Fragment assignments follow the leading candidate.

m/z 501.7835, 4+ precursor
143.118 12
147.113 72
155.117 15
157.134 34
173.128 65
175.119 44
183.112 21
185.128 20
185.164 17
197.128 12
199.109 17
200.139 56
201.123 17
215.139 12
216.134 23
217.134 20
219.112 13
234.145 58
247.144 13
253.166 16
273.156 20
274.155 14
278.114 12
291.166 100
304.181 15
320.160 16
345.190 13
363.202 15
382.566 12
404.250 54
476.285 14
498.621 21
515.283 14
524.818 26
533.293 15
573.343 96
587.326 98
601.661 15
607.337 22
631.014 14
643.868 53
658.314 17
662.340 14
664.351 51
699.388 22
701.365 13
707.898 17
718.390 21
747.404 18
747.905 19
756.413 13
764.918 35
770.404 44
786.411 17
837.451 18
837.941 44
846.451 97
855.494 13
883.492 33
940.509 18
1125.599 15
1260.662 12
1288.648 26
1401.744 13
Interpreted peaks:
147.113 → y1 +K
234.145 → y2 +S
291.166 → y3 +G
404.250 → y4 +L
533.293 → y5 +E
662.340 → y6 +E
587.326 → y10++
643.868 → y11++ +I
707.898 → y12++ +Q
764.918 → y13++ +N
846.451 → y14++ +Y
607.337 → y15+++ +K
631.014 → y16+++ +A
185.128 → b2 +LA
476.285 → b4 +KY
718.390 → b6 +NQ
216.134 → y2-H2O
273.156 → y3-H2O
515.283 → y5-H2O
699.388 → y12-NH3++
756.413 → y13-NH3++
837.451 → y14-H2O++
837.941 → y14-NH3++
701.365 → b6-NH3
157.134 → a2
200.139 → internal AK
278.114 → internal YN
363.202 → internal AKY
Call: LAKYNQILRIEEELGSK, high
Modified residues: none
Chemical formula: C89H150N24O28
Mass error: -0.1 ppm
Explained intensity: 55%
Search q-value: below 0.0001
Stretches of unproven order: L8-E11

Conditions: The sample was prepared from Equus caballus. Protein cleavage by trypsin. The spectra were recorded with HCD fragmentation.